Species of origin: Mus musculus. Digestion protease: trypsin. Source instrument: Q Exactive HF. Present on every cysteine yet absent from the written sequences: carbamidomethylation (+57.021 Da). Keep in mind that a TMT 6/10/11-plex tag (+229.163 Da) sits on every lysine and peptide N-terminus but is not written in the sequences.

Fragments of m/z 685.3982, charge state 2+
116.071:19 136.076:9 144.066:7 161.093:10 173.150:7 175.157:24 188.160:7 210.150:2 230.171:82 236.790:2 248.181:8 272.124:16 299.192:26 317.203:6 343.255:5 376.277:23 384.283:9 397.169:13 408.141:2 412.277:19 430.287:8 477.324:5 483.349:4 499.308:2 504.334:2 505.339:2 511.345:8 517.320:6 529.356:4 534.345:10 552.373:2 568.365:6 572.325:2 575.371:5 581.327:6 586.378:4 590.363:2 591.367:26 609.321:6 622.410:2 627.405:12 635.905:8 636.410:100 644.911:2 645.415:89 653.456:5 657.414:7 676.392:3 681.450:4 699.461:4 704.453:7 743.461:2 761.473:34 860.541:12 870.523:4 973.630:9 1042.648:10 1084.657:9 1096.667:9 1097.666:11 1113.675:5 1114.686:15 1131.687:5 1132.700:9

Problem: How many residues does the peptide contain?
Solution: 9 residues long.

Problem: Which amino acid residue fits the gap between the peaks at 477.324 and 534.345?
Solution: For a gap of 57.021, the match is glycine (G), with residue mass 57.021.

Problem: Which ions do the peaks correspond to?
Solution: 376.28 y1, 477.32 y2, 534.35 y3, 591.37 y4, 704.45 y5, 761.47 y6, 860.54 y7, 973.63 y8, 397.17 b1, 609.32 b3, 517.32 y3-17, 743.46 y6-18, 412.28 b2-98, 511.35 b3-98, 568.37 b4-98, 681.45 b5-98, 581.33 a3, 636.41 precursor-98(2+), 676.39 precursor-18(2+), 230.17 whole tag

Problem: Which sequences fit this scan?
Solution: S[+79.9663]LVGLGGTK
Estimated probability: 0.99
Could also be: none found